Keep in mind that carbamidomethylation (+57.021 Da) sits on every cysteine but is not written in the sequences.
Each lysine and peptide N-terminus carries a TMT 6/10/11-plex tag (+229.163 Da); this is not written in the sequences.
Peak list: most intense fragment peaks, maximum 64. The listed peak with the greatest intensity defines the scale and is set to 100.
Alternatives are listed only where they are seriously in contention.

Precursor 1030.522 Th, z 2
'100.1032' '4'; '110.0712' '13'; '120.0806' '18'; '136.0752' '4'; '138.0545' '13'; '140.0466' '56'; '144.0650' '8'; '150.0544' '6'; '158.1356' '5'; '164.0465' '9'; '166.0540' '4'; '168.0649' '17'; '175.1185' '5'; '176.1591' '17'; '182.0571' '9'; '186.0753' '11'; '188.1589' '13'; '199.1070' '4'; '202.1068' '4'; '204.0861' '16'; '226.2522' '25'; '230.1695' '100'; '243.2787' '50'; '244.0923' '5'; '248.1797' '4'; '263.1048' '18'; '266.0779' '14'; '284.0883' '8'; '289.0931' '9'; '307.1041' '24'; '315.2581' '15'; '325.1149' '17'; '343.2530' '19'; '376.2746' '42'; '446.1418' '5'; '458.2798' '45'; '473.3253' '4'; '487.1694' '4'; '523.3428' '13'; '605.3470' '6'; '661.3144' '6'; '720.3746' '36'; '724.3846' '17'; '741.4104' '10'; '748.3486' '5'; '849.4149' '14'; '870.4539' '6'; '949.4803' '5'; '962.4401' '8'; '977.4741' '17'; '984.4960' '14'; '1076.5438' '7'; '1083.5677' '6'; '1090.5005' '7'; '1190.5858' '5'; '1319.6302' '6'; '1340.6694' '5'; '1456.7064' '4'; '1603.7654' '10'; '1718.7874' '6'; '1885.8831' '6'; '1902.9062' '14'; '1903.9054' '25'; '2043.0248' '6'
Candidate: LDFDEQVNEW(+31.99)FK, probability 0.90
Modifications: dioxidation on W10
Calculated monoisotopic mass: 2059.0304 Da
Explained intensity: 45%
Source protein: Hsp70-interacting protein N-terminal domain-containing protein (NEMVEDRAFT_v1g79755, A7RFM8)
Species: Nematostella vectensis
Measured neutral mass: 2059.029 Da
Matched peaks: 120.0806 is immonium F; 230.1695 is intact tag; 315.2581 is a1; 343.2530 is b1; 376.2746 is y1; 458.2798 is b2; 523.3428 is y2; 605.3470 is b3; 720.3746 is b4; 724.3846 is y3-17; 741.4104 is y3; 849.4149 is b5; 870.4539 is y4; 949.4803 is a6; 977.4741 is b6; 984.4960 is y5; 1076.5438 is b7; 1083.5677 is y6; 1190.5858 is b8; 1319.6302 is b9; 1340.6694 is y8

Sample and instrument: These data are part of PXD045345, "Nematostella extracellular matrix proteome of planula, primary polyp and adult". The biological material was derived from Nematostella vectensis. Conditions of this sample: material: decellularized mesoglea (extracellular matrix). Peptides were produced with trypsin as the protease. Note that the instrument was Q Exactive.